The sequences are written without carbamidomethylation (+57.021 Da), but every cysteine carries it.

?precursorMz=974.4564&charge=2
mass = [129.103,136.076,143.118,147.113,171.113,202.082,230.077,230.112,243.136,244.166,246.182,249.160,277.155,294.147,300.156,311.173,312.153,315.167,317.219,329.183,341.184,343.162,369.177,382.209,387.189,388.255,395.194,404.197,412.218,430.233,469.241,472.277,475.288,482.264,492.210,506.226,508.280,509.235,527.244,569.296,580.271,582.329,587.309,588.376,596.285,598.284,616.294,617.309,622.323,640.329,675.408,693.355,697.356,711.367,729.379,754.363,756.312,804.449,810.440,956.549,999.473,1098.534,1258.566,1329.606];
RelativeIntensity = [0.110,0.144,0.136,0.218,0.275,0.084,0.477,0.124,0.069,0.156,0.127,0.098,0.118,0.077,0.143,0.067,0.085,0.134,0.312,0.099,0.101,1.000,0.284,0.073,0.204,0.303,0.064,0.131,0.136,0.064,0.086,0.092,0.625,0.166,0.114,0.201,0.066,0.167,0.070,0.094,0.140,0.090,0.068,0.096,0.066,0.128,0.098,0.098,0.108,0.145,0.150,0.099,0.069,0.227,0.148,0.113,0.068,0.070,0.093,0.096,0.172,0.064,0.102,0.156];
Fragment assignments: 129.10: y1-H2O, 136.08: Imm-Y, 147.11: y1, 202.08: a2, 230.08: b2, 244.17: y2, 315.17: a3, 343.16: b3, 404.20: y3, 506.23: b4, 617.31: y5, 754.36: y6, 999.47: y9, 1098.53: y10, 1258.57: y11, 1329.61: y12
Peptide call: NDIYIACVSSAHNVCPK, 99%
Modified residues: only the fixed ones
Chemical formula: C82H130N24O27S2
Source protein: Rab GDP dissociation inhibitor (NCU05288, Q7S909)
Neutral mass: 1946.898 Da

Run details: Taxonomy: Neurospora crassa. Sample details: strain: FGSC 2489; genotype: wild type; medium: Vogel's salts, pre-grown on 2% sucrose; treatment: D-galacturonic acid + L-rhamnose; dose: 1 mM each; time: 2 minute. enzyme=trypsin. Data acquired on Q Exactive.